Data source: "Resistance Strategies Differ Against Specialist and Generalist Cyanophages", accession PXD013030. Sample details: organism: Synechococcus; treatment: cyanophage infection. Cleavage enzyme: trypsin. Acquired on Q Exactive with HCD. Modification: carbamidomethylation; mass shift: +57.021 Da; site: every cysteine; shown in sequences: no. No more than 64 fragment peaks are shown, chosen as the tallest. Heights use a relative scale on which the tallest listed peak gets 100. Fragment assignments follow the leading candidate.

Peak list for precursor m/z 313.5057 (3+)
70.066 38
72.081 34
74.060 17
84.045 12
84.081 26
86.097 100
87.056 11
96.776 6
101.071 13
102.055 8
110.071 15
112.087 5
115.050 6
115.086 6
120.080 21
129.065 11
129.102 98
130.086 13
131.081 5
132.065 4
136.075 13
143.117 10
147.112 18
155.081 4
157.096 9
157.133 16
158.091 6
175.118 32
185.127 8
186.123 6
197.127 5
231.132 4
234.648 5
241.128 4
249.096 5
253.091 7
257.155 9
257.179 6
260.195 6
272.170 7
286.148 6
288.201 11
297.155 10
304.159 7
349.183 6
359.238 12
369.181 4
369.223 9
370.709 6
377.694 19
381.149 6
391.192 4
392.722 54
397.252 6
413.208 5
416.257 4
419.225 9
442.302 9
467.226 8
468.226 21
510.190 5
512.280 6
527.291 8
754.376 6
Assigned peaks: 147.112 = y_1 +K, 74.060 = y_1 2+, 260.195 = y_2 +L, 397.252 = y_3 +H, 512.280 = y_4 +D, 349.183 = y_6 2+ +GQ, 754.376 = y_7 +G, 377.694 = y_7 2+, 413.208 = y_8 2+ +A, 185.127 = b_2 +LA, 129.102 = y_1-H2O, 130.086 = y_1-NH3, 369.181 = y_7-NH3 2+, 157.133 = a_2, 381.149 = int. QDH, 84.045 = Q-NH3 immonium, 84.081 = K-NH3 immonium, 86.097 = L/I immonium, 101.071 = Q immonium, 110.071 = H immonium
Peptide: LAGGQDHLK - almost certain
Modified residues: none | Formula: C40H67N13O13 | Precursor mass error: -3.0 ppm | Intensity explained: 46% | Backbone bonds with an ion: 7 of 8 | Specificity: one end was not made by the enzyme | Order taken from the database: G4-Q5